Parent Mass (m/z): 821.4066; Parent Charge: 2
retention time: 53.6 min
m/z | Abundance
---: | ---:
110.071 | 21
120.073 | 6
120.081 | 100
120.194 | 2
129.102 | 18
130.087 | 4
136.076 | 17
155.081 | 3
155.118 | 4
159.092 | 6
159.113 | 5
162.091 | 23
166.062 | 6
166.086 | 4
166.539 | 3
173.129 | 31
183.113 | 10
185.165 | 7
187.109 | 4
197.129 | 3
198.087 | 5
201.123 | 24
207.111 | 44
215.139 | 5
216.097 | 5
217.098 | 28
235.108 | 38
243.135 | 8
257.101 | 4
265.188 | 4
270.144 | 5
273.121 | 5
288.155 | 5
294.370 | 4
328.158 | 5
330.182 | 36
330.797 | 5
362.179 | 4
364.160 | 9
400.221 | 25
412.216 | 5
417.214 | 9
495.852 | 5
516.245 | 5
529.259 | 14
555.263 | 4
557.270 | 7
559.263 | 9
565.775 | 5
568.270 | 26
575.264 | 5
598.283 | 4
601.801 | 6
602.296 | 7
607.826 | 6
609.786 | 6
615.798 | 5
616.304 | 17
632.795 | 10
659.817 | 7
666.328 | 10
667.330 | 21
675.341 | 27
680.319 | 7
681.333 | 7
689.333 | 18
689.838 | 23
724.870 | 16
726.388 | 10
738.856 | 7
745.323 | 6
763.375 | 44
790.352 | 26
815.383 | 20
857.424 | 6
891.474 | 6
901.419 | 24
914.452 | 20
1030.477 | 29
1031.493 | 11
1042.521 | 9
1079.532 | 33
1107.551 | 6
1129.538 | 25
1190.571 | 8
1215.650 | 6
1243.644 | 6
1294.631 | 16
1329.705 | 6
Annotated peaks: 166.086 = y1 +F; 529.259 = y4 +E(+21.98)LV; 666.328 = y5 +H; 763.375 = y6 +P; 891.474 = y7 +K; 1079.532 = y9 +GM; 1294.631 = y11 +SQ; 235.108 = b2 +FS; 557.270 = b10++; 632.795 = b11++ +E(+21.98); 689.333 = b12++ +L; 738.856 = b13++ +V; 1190.571 = y10-NH3; 217.098 = b2-H2O; 330.182 = b3-H2O; 417.214 = b4-H2O; 602.296 = b6-H2O; 680.319 = b12-H2O++; 207.111 = a2; 173.129 = internal-SL-CO; 183.113 = internal-SL-H2O; 198.087 = internal-SQ-H2O; 201.123 = internal-SL; 216.097 = internal-SQ; 270.144 = internal-SLS-H2O; 273.121 = internal-SQG; 288.155 = internal-SLS; 110.071 = imm. H; 120.081 = imm. F; 689.838 = b12++ 13C
ID: FSLSQGMKPHELVF, carrying a sodium ion in place of a proton (+21.982 Da) at an undetermined site [90%]

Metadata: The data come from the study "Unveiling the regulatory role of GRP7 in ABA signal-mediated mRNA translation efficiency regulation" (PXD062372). Organism(s): Arabidopsis thaliana. Recorded for this sample: material: seedlings, 3 days old; strain: Col-0; genotype: pACTIN2::FLAG-eL18y transgenic; extract: anti-FLAG immunoprecipitate; method: in-gel digest, nanoLC-MS/MS Q Exactive. Digested with trypsin. Ions fragmented via HCD.